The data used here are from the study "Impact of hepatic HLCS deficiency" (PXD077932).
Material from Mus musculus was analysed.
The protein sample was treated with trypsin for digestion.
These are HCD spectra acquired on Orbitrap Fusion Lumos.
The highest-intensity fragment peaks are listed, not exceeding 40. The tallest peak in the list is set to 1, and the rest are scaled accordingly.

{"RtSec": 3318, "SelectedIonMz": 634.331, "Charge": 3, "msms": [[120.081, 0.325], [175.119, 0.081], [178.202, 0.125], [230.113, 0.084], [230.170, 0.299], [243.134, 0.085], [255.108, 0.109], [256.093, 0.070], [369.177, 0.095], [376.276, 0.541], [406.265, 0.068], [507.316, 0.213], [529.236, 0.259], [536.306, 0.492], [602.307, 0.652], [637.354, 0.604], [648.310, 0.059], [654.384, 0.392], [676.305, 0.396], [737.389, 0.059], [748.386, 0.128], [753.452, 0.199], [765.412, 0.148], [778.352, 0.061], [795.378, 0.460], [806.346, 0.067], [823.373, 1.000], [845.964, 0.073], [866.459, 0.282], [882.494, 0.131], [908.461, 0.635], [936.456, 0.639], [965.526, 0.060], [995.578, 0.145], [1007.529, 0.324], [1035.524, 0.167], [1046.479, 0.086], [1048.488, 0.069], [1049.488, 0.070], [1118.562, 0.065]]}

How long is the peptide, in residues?
13 residues.

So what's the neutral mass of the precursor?
Multiplying (m/z − 1.00728) by 3 gives a neutral mass of 1899.971 Da.

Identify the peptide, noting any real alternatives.
RENEFFIVTQTC[Carbamidomethyl]K[TMT6plex]
Assignment confidence: 0.99

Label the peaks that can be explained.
[(376.276, "y1"), (536.306, "y2"), (637.354, "y3"), (765.412, "y4"), (866.459, "y5"), (965.526, "y6"), (529.236, "b4"), (676.305, "b5"), (823.373, "b6"), (936.456, "b7"), (1035.524, "b8"), (748.386, "y4-NH3"), (806.346, "b6-NH3"), (1118.562, "b9-H2O"), (648.310, "a5"), (795.378, "a6"), (908.461, "a7"), (1007.529, "a8"), (230.113, "int(TQ)"), (120.081, "immonium F"), (230.170, "cleaved tag")]

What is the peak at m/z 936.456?
The ion b7 gives the peak at m/z 936.456; it corresponds to the first 7 residues (RENEFFI), charge 1+.

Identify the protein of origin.
Kininogen-1 (Kng1, O08677), residues 114 to 126.

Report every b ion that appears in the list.
b4, b5, b6, b7 and b8.

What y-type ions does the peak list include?
y1, y2, y3, y4, y5 and y6.